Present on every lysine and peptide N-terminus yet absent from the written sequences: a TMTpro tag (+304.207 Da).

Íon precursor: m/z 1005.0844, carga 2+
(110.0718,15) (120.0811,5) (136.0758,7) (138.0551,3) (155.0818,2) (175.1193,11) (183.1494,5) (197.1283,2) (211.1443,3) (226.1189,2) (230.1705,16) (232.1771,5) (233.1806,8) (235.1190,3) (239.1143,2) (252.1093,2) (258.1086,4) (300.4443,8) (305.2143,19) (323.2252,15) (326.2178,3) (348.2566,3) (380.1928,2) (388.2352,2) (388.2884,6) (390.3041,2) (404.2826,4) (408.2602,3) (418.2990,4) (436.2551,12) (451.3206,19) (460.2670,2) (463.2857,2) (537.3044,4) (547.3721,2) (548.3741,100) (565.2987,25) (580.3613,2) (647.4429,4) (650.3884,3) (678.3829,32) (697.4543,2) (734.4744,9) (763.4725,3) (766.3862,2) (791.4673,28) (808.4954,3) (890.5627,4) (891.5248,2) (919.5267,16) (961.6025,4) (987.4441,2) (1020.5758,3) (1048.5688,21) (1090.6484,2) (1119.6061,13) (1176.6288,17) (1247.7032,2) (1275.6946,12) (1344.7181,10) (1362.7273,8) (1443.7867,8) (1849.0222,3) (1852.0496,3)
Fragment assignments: 451.3206: y1 +K; 548.3741: y2 +P; 647.4429: y3 +V; 734.4744: y4 +S; 890.5627: y6 +GV; 961.6025: y7 +A; 1090.6484: y8 +E; 436.2551: b1 +M; 565.2987: b2 +E; 678.3829: b3 +L; 791.4673: b4 +L; 919.5267: b5 +Q; 1048.5688: b6 +E; 1119.6061: b7 +A; 1176.6288: b8 +G; 1275.6946: b9 +V; 1362.7273: b10 +S; 1344.7181: b10-H2O; 1443.7867: b11-H2O; 408.2602: a1; 537.3044: a2; 650.3884: a3; 763.4725: a4; 891.5248: a5; 1020.5758: a6; 1247.7032: a9; 197.1283: internal VP; 258.1086: internal QE; 305.2143: intact tag
Proposed sequence: MELLQEAGVSVPK
Certainty: 0.99
Formula: C77[13C]14H155N17[15N]4O26S
Monoisotopic mass: 2008.1524 Da
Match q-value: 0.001
From protein: Succinate--CoA ligase [ADP-forming] subunit beta, mitochondrial (SUCLA2, Q9P2R7)
Species: Homo sapiens

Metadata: The sample comes from Homo sapiens. Heart tissue reduced/alkylated (TCEP, chloroacetamide), SP3 Lys-C/trypsin digestion, TiO2 then Fe-NTA phosphopeptide enrichment, TMTpro labelling, high-pH reversed-phase fractionation into 12 fractions, nanoLC C18 on Q Exactive HF-X, DDA top15 HCD. The protein sample was treated with trypsin for digestion. Instrument of acquisition: Q Exactive HF-X. The peak lists were processed by MaxQuant, which moves fragments of known charge to their 1+ m/z.